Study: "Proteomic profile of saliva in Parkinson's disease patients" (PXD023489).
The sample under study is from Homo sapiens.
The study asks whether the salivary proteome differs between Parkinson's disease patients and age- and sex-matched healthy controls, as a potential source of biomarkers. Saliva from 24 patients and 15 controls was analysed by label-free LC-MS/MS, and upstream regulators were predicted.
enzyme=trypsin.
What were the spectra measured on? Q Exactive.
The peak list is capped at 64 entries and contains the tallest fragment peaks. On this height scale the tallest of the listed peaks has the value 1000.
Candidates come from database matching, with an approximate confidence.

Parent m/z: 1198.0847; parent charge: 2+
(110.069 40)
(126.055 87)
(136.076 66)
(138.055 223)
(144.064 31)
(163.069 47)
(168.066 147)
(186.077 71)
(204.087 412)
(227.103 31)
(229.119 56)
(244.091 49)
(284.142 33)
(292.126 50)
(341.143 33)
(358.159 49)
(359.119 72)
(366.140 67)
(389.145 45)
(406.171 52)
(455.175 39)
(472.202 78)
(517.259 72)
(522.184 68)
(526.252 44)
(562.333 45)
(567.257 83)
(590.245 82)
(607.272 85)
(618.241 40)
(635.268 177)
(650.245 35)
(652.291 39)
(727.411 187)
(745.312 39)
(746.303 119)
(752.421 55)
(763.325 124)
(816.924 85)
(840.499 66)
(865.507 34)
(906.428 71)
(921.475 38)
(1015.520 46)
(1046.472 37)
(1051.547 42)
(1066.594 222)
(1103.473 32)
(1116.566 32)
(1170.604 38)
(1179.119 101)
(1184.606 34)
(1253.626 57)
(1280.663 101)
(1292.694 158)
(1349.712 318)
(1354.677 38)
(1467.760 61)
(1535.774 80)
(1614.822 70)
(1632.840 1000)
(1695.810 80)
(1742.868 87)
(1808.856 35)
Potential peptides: {"LDENYQPWGPEPELPLHTLF": "99%"}
Precursor mass error: +0.7 ppm
Cleavages seen: 11 of 19
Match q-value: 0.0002
Precursor neutral mass: 2394.155 Da
Order not shown by the fragments: L1-D2, P10-E11, P12-E13, P15-F20
What each peak is:
Imm-H 110.07
Imm-Y 136.08
internal PE 227.10
b_2 229.12
internal EN 244.09
b_3 358.16
internal DEN 359.12
internal NYQ 406.17
b_4-NH3 455.18
b_4 472.20
internal DENY 522.18
internal PLHTL 562.33
internal PWGPE 567.26
a_5 607.27
b_5-NH3 618.24
b_5 635.27
y_6 727.41
b_6-H2O 745.31
b_6-NH3 746.30
b_6 763.33
y_14^2+ 816.92
y_7 840.50
b_8 1046.47
y_9 1066.59
b_9 1103.47
y_11 1292.69
y_12 1349.71
y_13 1535.77
y_14-H2O 1614.82
y_14 1632.84
y_15-H2O 1742.87